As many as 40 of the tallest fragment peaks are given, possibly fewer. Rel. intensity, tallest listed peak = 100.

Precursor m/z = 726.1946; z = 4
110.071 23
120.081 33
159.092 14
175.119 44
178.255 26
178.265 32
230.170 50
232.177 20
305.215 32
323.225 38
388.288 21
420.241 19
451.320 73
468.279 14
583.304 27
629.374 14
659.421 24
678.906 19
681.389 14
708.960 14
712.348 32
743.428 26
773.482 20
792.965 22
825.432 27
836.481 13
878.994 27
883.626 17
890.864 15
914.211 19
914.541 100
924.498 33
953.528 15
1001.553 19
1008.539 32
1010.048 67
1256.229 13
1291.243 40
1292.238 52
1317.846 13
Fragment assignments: y1+ at 451.320; y2+ at 883.626; y6+ at 1317.846; y6++ at 659.421; y7++ at 708.960; y8++ at 773.482; b1+ at 468.279; b2+ at 583.304; b3+ at 712.348; b4+ at 825.432; b5+ at 924.498; b6++ at 678.906; b7++ at 743.428; b8++ at 792.965; b9++ at 836.481; b11++ at 953.528; b12-NH3++ at 1001.553; cleaved tag at 305.215
Peptide matches:
#1 [+304.2071]-YDEIVK[+304.2071]EVSAYIK[+304.2071]K[+304.2071] (99%)
Calculated mass: 2900.7369 Da
Matched intensity: 38%
Backbone bonds with an ion: 12 of 13
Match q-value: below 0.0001
Taxon: Mus musculus
Measured neutral mass: 2900.749 Da

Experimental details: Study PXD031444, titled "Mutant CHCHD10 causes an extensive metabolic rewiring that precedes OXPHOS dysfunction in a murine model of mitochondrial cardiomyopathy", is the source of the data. This sample is of Mus musculus origin. Digestion: trypsin. Measured on Orbitrap Fusion Lumos (HCD).